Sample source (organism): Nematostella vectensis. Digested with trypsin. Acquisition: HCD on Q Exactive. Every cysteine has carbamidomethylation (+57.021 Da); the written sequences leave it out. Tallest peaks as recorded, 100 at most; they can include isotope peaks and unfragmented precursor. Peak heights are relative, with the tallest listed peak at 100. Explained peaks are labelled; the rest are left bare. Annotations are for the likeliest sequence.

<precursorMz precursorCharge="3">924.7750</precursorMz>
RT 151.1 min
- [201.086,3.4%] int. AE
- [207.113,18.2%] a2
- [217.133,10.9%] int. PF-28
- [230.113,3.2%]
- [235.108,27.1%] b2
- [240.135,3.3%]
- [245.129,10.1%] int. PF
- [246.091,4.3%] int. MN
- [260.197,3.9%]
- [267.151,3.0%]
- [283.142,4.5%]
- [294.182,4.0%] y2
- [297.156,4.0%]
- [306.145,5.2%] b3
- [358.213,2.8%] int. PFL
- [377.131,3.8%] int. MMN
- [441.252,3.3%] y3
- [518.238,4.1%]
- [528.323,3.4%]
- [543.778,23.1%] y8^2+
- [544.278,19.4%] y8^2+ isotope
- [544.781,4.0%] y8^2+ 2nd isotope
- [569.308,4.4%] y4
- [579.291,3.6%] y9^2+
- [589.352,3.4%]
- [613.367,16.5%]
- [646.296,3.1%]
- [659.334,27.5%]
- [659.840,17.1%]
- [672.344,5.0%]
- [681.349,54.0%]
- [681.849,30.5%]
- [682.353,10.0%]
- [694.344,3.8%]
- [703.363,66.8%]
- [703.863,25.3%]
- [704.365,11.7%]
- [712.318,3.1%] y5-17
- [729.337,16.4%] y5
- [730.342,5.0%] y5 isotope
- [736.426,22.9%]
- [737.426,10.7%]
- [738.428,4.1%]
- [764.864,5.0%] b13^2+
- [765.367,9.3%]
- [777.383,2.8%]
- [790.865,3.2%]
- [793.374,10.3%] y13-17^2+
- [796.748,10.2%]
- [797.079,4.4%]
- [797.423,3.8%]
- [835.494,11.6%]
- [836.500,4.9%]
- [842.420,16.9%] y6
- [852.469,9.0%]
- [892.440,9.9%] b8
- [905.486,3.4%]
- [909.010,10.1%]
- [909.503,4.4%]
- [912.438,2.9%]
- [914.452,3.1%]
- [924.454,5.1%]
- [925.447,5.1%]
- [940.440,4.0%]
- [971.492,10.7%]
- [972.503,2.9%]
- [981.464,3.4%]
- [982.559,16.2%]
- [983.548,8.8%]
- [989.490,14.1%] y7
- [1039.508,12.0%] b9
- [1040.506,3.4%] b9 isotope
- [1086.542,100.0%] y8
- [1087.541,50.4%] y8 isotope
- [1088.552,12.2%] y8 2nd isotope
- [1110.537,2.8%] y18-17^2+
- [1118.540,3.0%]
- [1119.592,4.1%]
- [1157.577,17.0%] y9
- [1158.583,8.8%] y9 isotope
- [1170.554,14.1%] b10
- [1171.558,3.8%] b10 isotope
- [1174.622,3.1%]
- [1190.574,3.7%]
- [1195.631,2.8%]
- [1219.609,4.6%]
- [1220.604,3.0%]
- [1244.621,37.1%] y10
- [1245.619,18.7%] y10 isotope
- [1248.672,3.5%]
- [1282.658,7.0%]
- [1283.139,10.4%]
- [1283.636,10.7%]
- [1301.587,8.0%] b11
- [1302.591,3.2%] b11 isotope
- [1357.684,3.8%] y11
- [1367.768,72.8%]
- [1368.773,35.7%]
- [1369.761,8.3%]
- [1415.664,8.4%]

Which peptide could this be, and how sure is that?
YAAETDKLFMMNLSAPFLCQFFK
How sure: confident

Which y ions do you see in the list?
y2, y3, y4, y5, y6, y7, y8, y9, y10 and y11.